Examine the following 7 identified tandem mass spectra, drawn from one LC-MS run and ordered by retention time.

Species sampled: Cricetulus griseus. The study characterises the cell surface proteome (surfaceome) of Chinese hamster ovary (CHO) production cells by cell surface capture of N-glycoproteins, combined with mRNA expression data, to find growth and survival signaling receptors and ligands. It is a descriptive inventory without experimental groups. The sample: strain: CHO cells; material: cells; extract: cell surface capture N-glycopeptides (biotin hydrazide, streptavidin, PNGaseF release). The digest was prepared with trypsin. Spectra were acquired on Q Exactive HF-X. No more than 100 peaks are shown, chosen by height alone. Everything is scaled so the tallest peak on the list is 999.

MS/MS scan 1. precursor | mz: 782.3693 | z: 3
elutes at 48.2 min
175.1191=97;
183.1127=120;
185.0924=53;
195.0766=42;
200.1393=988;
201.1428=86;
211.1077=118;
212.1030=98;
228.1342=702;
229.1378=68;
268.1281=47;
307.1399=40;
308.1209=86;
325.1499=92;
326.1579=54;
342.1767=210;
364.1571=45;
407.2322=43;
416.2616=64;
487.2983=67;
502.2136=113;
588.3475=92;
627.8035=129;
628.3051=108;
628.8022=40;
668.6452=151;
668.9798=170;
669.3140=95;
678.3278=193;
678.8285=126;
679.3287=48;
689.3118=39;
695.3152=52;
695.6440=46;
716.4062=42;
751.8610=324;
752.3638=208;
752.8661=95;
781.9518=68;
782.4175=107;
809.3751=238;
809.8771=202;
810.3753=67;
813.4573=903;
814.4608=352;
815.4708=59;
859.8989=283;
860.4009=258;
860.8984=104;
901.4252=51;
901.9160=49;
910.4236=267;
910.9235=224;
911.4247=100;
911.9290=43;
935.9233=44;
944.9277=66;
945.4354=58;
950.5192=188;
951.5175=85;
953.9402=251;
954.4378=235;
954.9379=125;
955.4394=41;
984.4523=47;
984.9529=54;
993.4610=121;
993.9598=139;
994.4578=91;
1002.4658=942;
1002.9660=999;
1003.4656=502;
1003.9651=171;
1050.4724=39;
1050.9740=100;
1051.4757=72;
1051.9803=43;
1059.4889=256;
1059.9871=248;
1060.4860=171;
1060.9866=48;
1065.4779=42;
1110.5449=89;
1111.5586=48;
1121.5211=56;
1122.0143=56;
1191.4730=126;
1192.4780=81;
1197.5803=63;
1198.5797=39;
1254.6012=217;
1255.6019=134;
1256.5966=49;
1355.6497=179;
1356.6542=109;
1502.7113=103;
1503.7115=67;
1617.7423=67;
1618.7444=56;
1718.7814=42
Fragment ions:
ion	m/z
y1+ +R	175.12
y3+ +QL	416.26
y4+ +A	487.30
y5+ +T	588.35
y6+ +Q	716.41
y7+ +P	813.46
y7++	407.23
y8+ +H	950.52
y14+	1617.74
y14++	809.38
y15+ +T	1718.78
y15++	859.90
y16++ +T	910.42
y17++ +S	953.94
y18++ +P	1002.47
y18+++	668.65
y19++ +N	1059.49
b2+ +NI	228.13
b3+ +N	342.18
y16-H2O++	901.43
y16-NH3++	901.92
y17-H2O++	944.93
y18-H2O++	993.46
y19-H2O++	1050.47
y19-NH3++	1050.97
b2-NH3+	211.11
b3-NH3+	325.15
a2+	200.14
int(PS)	185.09
int(NP)	212.10
a2+ isotope	201.14
b2+ isotope	229.14
y18+++ isotope	668.98
y18+++ 2nd isotope	669.31
y14++ isotope	809.88
y14++ 2nd isotope	810.38
y7+ isotope	814.46
y7+ 2nd isotope	815.47
y15++ isotope	860.40
y15++ 2nd isotope	860.90
y16++ isotope	910.92
y16++ 2nd isotope	911.42
y16++ 3rd isotope	911.93
y17-H2O++ isotope	945.44
y8+ isotope	951.52
y17++ isotope	954.44
y17++ 2nd isotope	954.94
y17++ 3rd isotope	955.44
y18-H2O++ isotope	993.96
y18-H2O++ 2nd isotope	994.46
y18++ isotope	1002.97
y18++ 2nd isotope	1003.47
y18++ 3rd isotope	1003.97
y19-NH3++ isotope	1051.48
y19-NH3++ 2nd isotope	1051.98
y19++ isotope	1059.99
y19++ 2nd isotope	1060.49
y19++ 3rd isotope	1060.99
y14+ isotope	1618.74
Possible sequences:
1. NINPSTTNFTGSC[+58.0055]HPQTAQLR (0.90)

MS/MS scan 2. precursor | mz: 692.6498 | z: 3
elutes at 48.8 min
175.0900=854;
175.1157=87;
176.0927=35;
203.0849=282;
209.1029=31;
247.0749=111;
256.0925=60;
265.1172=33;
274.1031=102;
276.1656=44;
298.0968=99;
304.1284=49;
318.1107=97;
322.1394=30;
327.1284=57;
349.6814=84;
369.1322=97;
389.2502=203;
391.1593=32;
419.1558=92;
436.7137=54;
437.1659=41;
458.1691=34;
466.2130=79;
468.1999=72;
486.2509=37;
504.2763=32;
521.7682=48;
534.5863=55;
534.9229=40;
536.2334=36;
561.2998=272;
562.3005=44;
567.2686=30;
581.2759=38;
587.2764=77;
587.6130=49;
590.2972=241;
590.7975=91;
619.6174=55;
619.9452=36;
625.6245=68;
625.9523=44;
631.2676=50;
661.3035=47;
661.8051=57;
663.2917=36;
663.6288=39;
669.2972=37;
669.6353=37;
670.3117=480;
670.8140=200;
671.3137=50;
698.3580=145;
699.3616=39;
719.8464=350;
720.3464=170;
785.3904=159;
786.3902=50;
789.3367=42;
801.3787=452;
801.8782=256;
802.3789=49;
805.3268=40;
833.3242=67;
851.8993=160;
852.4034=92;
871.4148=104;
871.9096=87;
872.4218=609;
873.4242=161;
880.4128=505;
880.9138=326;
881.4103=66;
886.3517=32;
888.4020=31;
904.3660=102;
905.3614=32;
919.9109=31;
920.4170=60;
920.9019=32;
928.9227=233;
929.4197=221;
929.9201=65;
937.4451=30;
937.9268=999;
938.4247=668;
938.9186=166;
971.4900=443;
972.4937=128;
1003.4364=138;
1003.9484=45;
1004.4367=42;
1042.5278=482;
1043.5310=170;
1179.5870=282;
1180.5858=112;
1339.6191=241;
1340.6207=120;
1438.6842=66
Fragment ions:
ion	m/z
y2+ +TR	276.17
y3+ +I	389.25
y12+	1339.62
y12++	670.31
y13+ +V	1438.68
y13++	719.85
y14++ +Y	801.38
y15++ +T	851.90
y16++ +G	880.41
y16+++	587.28
b2+ +AM	203.08
y12-H2O++	661.30
y12-NH3++	661.81
y16-H2O++	871.41
y17-NH3++	928.92
b5-NH3+	458.17
a2+	175.09
int(GTY-H2O)	304.13
int(GTY)	322.14
a2+ isotope	176.09
y16+++ isotope	587.61
y12++ isotope	670.81
y12++ 2nd isotope	671.31
y13++ isotope	720.35
y14++ isotope	801.88
y14++ 2nd isotope	802.38
y15++ isotope	852.40
y16-H2O++ isotope	871.91
y16++ isotope	880.91
y16++ 2nd isotope	881.41
y17-NH3++ isotope	929.42
y17-NH3++ 2nd isotope	929.92
y12+ isotope	1340.62
Possible sequences:
1. AMNGTYVC[+58.0055]HAVSSHGNITR (0.90)

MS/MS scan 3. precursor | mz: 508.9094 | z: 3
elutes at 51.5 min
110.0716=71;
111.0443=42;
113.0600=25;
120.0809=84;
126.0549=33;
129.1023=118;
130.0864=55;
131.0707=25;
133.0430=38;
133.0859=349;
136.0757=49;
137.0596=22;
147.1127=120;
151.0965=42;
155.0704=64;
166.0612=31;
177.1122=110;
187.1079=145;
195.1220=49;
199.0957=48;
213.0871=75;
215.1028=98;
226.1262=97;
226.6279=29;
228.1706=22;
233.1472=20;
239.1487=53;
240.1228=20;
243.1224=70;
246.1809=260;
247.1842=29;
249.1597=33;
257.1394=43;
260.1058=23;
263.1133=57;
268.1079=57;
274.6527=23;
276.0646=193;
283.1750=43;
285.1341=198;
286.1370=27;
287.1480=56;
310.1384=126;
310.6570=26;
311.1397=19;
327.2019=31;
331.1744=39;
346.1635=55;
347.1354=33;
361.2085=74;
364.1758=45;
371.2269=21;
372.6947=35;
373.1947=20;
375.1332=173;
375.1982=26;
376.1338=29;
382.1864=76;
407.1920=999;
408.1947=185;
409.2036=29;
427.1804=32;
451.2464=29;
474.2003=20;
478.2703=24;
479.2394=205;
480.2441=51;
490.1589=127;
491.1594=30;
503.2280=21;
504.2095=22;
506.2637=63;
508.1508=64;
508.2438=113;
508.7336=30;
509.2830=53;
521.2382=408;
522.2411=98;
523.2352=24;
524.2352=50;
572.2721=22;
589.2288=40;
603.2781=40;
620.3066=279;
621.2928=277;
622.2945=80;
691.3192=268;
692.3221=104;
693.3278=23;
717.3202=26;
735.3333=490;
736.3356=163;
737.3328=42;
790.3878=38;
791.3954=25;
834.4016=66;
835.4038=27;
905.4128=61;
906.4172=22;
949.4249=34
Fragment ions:
ion	m/z
y1+ +K	147.11
y2+ +V	246.18
y3+ +D	361.21
y5+ +VC[+58.0055]	621.29
y6+ +N	735.33
y7+ +V	834.40
y8+ +D	949.42
y10++ +PP	572.27
b2+ +FH	285.13
b3+ +P	382.19
b4+ +P	479.24
b4++	240.12
b6+ +PD	691.32
b6++	346.16
b7+ +V	790.39
y1-H2O+	129.10
y1-NH3+	130.09
y2-H2O+	228.17
y4-H2O+	504.21
y5-H2O+	603.28
y6-H2O+	717.32
b3-H2O+	364.18
a2+	257.14
a4+	451.25
int(PPD)	310.14
int(NVC[+58.0055])	375.13
int(PPPD)	407.19
int(VNVC[+58.0055])	474.20
int(NVC[+58.0055]D)	490.16
int(PPPDV)	506.26
int(PPPDVN)	620.31
imm H	110.07
imm F	120.08
y2+ isotope	247.18
b2+ isotope	286.14
int(PPD) isotope	311.14
int(NVC[+58.0055]) isotope	376.13
int(PPPD) isotope	408.19
b4+ isotope	480.24
int(NVC[+58.0055]D) isotope	491.16
y5+ isotope	622.29
b6+ isotope	692.32
b6+ 2nd isotope	693.33
y6+ isotope	736.34
y6+ 2nd isotope	737.33
b7+ isotope	791.40
y7+ isotope	835.40
Possible sequences:
1. FHPPPDVNVC[+58.0055]DVK (0.90)

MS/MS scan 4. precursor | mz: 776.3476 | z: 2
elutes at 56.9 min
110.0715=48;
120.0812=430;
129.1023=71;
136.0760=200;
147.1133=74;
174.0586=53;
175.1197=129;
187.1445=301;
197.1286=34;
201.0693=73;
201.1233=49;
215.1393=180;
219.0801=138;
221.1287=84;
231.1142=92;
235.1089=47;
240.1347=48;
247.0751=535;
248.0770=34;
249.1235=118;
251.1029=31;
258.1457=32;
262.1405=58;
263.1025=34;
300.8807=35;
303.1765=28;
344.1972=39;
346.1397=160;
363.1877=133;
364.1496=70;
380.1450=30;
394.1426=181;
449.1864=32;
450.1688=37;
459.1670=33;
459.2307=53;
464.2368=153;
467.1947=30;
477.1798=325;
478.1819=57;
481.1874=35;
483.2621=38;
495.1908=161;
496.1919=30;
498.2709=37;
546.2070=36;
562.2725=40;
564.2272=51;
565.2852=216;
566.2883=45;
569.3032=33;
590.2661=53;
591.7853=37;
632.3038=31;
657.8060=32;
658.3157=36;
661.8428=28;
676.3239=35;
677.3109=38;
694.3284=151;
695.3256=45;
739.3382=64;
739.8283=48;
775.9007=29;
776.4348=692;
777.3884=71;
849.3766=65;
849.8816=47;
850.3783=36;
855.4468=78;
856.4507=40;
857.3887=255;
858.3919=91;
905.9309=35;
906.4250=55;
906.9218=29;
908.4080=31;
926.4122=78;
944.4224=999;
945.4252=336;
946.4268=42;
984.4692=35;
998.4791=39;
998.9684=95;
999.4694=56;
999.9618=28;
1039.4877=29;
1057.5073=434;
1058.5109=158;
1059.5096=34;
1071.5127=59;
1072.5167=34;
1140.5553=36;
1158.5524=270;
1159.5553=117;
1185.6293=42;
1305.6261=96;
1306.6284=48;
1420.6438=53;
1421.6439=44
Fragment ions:
ion	m/z
y1+ +K	147.11
y2+ +N(deam)	262.14
y3+ +T	363.19
y4+ +T	464.24
y5+ +T	565.29
y6+ +E	694.33
y7+ +Y	857.39
y8+ +S	944.42
y9+ +I	1057.51
y10+ +T	1158.55
y11+ +F	1305.63
y12+ +N(deam)	1420.64
b2+ +MN(deam)	247.08
b3+ +F	394.14
b4+ +T	495.19
y1-H2O+	129.10
y6-H2O+	676.32
y8-H2O+	926.41
y9-H2O+	1039.49
y10-H2O+	1140.56
b4-H2O+	477.18
b5-H2O+	590.27
a2+	219.08
a4+	467.19
int(TI-CO)	187.14
int(TI-H2O)	197.13
int(IS)	201.12
int(TI)	215.14
int(FT-CO)	221.13
int(FT-H2O)	231.11
int(N(deam)F-CO)	235.11
int(FT)	249.12
int(SY)	251.10
int(N(deam)F)	263.10
int(N(deam)FT-H2O)	346.14
int(N(deam)FT)	364.15
int(SYE)	380.15
imm F	120.08
imm Y	136.08
b2+ isotope	248.08
b4-H2O+ isotope	478.18
b4+ isotope	496.19
y5+ isotope	566.29
y6+ isotope	695.33
y7+ isotope	858.39
y8+ isotope	945.43
y8+ 2nd isotope	946.43
y9+ isotope	1058.51
y9+ 2nd isotope	1059.51
y10+ isotope	1159.56
y11+ isotope	1306.63
y12+ isotope	1421.64
Possible sequences:
1. MN(deam)FTISYETTTN(deam)K (0.99)
Mods: deamidation on N2 and deamidation on N12 | Order not fixed by the main ion series: none

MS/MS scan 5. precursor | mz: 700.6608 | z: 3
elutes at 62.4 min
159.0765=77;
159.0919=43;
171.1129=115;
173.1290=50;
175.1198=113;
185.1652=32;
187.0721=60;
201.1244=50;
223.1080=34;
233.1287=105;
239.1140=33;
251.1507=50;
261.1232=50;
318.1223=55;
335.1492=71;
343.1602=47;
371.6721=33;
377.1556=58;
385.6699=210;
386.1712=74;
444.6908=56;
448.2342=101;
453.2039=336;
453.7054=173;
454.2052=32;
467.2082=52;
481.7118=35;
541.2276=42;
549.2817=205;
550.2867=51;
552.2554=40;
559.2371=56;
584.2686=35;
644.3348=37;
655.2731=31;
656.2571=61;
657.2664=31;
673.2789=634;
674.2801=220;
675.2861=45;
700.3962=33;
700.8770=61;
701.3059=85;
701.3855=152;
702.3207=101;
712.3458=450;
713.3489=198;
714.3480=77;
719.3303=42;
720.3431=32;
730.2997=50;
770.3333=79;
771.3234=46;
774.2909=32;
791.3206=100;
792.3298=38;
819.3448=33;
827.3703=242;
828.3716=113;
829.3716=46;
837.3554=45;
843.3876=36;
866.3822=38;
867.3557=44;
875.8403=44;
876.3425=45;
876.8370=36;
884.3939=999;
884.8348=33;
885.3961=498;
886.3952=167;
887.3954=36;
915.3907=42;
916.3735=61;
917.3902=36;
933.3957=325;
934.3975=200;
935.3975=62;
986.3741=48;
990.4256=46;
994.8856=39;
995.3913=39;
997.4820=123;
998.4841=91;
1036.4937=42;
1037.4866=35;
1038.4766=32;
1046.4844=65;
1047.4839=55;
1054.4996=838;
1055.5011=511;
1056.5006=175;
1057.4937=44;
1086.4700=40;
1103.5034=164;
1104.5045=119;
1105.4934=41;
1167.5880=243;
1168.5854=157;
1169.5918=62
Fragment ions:
ion	m/z
y1+ +R	175.12
y6+	827.37
y7+ +G	884.39
y8+ +L	997.48
y9+ +G	1054.50
y10+ +I	1167.59
b2+ +N[+0.9840]A	187.07
b5+ +DKE	559.24
b6+ +N	673.28
b7+ +P	770.33
b7++	385.67
b8+ +Y	933.40
b9+ +I	1046.48
b10+ +G	1103.50
b10++	552.26
y2-H2O+	318.12
y7-H2O+	866.38
y9-H2O+	1036.49
b5-H2O+	541.23
b6-H2O+	655.27
b6-NH3+	656.26
b7-NH3++	377.16
b8-H2O+	915.39
b8-NH3+	916.37
b10-NH3+	1086.47
a2+	159.08
int(IG)	171.11
int(PY-CO)	233.13
int(PY)	261.12
b7++ isotope	386.17
b6-NH3+ isotope	657.27
b6+ isotope	674.28
b6+ 2nd isotope	675.29
y6+ isotope	828.37
y6+ 2nd isotope	829.37
y7+ isotope	885.40
y7+ 2nd isotope	886.40
y7+ 3rd isotope	887.40
b8+ isotope	934.40
b8+ 2nd isotope	935.40
y8+ isotope	998.48
b9+ isotope	1047.48
y9+ isotope	1055.50
y9+ 2nd isotope	1056.50
b10+ isotope	1104.50
y10+ isotope	1168.59
y10+ 2nd isotope	1169.59
Possible sequences:
1. N[+0.9840]ADKENPYIGLGNYTLC[+58.0055]R (0.90)

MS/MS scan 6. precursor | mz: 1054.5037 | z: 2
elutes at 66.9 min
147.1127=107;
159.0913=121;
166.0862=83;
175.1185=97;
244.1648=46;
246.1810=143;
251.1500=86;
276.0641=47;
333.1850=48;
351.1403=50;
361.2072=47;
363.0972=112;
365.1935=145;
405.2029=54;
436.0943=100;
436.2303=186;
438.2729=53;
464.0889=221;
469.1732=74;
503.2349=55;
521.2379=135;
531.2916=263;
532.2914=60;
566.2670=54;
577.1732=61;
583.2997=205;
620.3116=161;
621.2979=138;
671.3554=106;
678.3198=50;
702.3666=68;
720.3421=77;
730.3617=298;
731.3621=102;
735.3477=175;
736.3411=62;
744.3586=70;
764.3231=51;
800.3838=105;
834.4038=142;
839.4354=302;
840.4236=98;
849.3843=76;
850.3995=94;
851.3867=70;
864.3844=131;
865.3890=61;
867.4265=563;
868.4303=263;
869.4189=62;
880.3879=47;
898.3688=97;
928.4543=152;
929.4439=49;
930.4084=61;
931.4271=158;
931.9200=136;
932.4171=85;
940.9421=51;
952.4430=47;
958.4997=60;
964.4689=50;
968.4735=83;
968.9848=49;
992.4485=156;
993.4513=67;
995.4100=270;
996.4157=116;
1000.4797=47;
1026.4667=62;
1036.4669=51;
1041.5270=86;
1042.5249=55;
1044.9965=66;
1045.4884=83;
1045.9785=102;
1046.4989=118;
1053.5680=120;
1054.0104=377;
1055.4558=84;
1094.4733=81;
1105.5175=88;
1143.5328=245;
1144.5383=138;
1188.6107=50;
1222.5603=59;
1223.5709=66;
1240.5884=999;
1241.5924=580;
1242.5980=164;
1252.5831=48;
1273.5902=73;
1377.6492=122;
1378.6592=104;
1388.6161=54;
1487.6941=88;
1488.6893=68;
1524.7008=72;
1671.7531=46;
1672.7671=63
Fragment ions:
ion	m/z
y1+ +K	147.11
y2+ +V	246.18
y3+ +D	361.21
y5+ +VC[+58.0055]	621.30
y7+ +VN	834.40
y9+ +PD	1046.50
y10+ +P	1143.53
y11+ +P	1240.59
y12+ +H	1377.65
y13+ +F	1524.70
b3+ +LNH	365.19
b4+ +A	436.23
b5+ +F	583.30
b6+ +F	730.36
b7+ +H	867.43
b8+ +P	964.47
b11+ +PPD	1273.59
b16++	931.43
y11-H2O+	1222.56
y11-NH3+	1223.57
b5-NH3+	566.27
b7-NH3+	850.40
b12-NH3++	678.32
a7+	839.44
precursor-H2O++	1045.00
precursor++	1054.01
b6+ isotope	731.36
b7+ isotope	868.43
y10+ isotope	1144.54
y11+ isotope	1241.59
y11+ 2nd isotope	1242.60
y12+ isotope	1378.66
Possible sequences:
1. LNHAFFHPPPDVNVC[+58.0055]DVK picked at isotope +1 (0.90)

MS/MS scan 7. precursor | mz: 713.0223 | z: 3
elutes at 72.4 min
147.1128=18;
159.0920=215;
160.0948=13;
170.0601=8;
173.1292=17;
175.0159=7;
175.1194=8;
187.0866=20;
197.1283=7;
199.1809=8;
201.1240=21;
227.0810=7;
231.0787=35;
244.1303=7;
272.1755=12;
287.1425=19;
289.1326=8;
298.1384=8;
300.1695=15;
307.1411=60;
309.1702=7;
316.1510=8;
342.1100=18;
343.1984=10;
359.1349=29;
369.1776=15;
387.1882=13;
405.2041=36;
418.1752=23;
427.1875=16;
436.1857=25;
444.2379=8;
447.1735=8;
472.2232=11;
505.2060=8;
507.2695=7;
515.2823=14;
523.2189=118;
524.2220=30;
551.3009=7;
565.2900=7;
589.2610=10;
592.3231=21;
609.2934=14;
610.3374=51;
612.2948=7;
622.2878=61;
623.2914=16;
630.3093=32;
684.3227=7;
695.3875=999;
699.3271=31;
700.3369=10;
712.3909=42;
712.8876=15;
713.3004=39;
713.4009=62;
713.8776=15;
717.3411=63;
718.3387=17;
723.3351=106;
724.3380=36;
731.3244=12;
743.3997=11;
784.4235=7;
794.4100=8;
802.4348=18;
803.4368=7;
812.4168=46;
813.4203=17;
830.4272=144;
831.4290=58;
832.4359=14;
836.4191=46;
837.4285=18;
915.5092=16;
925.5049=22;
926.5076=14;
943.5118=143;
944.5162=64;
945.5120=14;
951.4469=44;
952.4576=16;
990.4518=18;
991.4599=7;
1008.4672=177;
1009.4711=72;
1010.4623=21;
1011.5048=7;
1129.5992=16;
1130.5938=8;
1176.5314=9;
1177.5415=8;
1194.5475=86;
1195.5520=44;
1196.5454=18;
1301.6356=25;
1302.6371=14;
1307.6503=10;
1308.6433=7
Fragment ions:
ion	m/z
y1+ +K	147.11
y8+	951.45
y9+ +G	1008.47
y10+ +W	1194.55
b2+ +KN[+0.9840]	244.13
b3+ +V	343.20
b5+ +TA	515.28
b6+ +D	630.31
b7+ +S	717.34
b8+ +I	830.43
b9+ +L	943.51
b10+ +W	1129.60
y9-H2O+	990.45
y10-H2O+	1176.53
y10-NH3++	589.26
b6-H2O+	612.29
b7-H2O+	699.33
b8-H2O+	812.42
b9-H2O+	925.50
a8+	802.43
int(N[+0.9840]VT-H2O)	298.14
int(N[+0.9840]VT)	316.15
int(N[+0.9840]VTA)	387.19
imm W	159.09
imm W isotope	160.09
b7-H2O+ isotope	700.34
b7+ isotope	718.34
a8+ isotope	803.44
b8-H2O+ isotope	813.42
b8+ isotope	831.43
b8+ 2nd isotope	832.44
b9-H2O+ isotope	926.51
b9+ isotope	944.52
b9+ 2nd isotope	945.51
y8+ isotope	952.46
y9-H2O+ isotope	991.46
y9+ isotope	1009.47
b10+ isotope	1130.59
y10-H2O+ isotope	1177.54
y10+ isotope	1195.55
y10+ 2nd isotope	1196.55
Possible sequences:
1. KN[+0.9840]VTADSILWGNLTVSEC[+58.0055]K (0.85)
2. other (0.15)